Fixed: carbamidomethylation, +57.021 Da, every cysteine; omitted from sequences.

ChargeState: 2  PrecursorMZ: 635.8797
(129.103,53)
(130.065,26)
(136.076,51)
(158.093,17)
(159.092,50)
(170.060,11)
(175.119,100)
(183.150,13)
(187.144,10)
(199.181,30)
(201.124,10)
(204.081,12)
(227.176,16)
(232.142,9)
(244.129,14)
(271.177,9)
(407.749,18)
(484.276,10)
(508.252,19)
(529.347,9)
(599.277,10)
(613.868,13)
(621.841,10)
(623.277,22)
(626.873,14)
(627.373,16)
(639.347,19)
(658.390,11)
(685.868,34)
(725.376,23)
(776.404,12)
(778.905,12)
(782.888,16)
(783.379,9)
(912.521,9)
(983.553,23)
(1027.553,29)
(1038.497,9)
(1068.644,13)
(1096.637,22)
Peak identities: 175.12 [y1] | 529.35 [y5] | 658.39 [y6] | 407.75 [y7^2+] | 227.18 [b2] | 912.52 [b8] | 983.55 [b9] | 1096.64 [b10] | 158.09 [y1-NH3] | 271.18 [y2-NH3] | 1027.55 [y9-NH3] | 199.18 [a2] | 1068.64 [a10] | 626.87 [prec-H2O^2+] | 627.37 [prec-H2O^2+ M+1]
Suggested sequence: LLTEREVAALR
Conf.: near certain
Formula: C55H99N17O17
Calculated monoisotopic mass: 1269.7405 Da
Backbone bonds with an ion: 7 of 10
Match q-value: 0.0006
Species: Homo sapiens

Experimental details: Species: Homo sapiens. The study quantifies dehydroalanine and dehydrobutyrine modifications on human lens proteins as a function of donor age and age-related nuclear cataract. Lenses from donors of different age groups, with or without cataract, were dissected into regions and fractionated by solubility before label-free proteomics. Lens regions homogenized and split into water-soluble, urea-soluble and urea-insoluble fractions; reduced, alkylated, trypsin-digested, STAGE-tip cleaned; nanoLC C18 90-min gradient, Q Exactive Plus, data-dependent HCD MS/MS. The proteins had been digested by trypsin. Ion dissociation was performed by HCD.